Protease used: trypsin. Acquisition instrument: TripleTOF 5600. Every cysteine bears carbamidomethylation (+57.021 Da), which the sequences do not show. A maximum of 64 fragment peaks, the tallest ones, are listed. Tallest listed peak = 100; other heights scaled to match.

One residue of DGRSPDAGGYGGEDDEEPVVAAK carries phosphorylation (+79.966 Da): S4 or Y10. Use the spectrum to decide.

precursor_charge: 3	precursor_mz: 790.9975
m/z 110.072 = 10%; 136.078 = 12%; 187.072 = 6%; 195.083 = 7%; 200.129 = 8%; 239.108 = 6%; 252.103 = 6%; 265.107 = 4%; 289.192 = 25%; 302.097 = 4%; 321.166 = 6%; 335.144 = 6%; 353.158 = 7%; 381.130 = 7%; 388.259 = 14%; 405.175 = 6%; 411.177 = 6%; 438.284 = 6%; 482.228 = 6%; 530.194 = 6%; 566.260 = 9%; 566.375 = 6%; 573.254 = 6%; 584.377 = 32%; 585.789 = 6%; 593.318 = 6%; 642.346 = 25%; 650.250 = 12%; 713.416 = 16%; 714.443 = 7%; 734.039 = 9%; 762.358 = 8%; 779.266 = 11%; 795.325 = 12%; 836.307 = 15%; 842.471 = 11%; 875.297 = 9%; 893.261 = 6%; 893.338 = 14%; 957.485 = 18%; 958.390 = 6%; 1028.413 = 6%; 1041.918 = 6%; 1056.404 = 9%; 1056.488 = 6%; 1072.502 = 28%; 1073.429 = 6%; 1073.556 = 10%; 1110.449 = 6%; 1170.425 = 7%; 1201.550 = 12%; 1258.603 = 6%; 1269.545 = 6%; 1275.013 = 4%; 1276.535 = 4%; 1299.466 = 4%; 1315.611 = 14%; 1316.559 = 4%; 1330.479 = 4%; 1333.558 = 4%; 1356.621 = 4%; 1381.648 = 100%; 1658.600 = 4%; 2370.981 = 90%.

S4 fits b(7) at 779.266 and b(8) at 836.307; the alternative, Y10, fails to. The peptide is DGRS[+79.9663]PDAGGYGGEDDEEPVVAAK, with the modification on S4.

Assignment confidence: secure
Peak assignments: {"y(3) +AAK": 289.19, "y(4) +V": 388.26, "y(6) +PV": 584.38, "y(7) +E": 713.42, "y(8) +E": 842.47, "y(9) +D": 957.49, "y(10) +D": 1072.50, "y(11) +E": 1201.55, "y(12) +G": 1258.60, "y(13) +G": 1315.61, "b(7)": 779.27, "b(8) +G": 836.31, "b(12)": 1170.43, "b(13) +E": 1299.47, "b(20)^2": 1041.92, "b(7)-H2O^2": 381.13, "b(9)-H3PO4": 795.33, "b(9)-H2O": 875.30, "b(10)-H3PO4": 958.39, "b(21)-H3PO4^2": 1028.41, "parent": 2370.98, "int. GED": 302.10, "imm. Y": 136.08}